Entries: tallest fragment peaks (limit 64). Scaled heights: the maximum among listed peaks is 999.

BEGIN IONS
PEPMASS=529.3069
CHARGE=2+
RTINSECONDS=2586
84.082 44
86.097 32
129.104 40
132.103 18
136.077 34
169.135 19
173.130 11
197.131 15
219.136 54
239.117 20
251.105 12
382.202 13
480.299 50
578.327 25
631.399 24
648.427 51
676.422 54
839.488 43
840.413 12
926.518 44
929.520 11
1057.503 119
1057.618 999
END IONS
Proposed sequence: KITHPVYSL (99%)
Calculated mass: 1056.5968 Da
Mass error: +2.3 ppm
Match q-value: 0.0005
Protein: Translocation protein SEC63 homolog (SEC63, Q9UGP8)
Position in protein: 633-641
Taxon: Homo sapiens
Precursor neutral mass: 1056.599 Da
Stretches of unproven order: I2-H4, P5-V6
Peak identities: 1057.618 parent+, 219.136 y2+, 676.422 b6+, 648.427 a6+, 480.299 b4+, 84.082 imm. K-NH3, 926.518 b8+, 839.488 b7+, 136.077 imm. Y, 86.097 imm. L/I, 578.327 y5+, 132.103 y1+, 382.202 y3+, 929.520 y8+

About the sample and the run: Derived from Homo sapiens. Conditions of this sample: run type: fraction series; strain: SK-N-MC expressing HLA-A*02:01; material: cells; health: Ewing sarcoma; treatment: untreated; extract: HLA class I peptides (bb7.2 immunoprecipitation); fraction: 9. Protease digestion: not performed. Run on Orbitrap Fusion.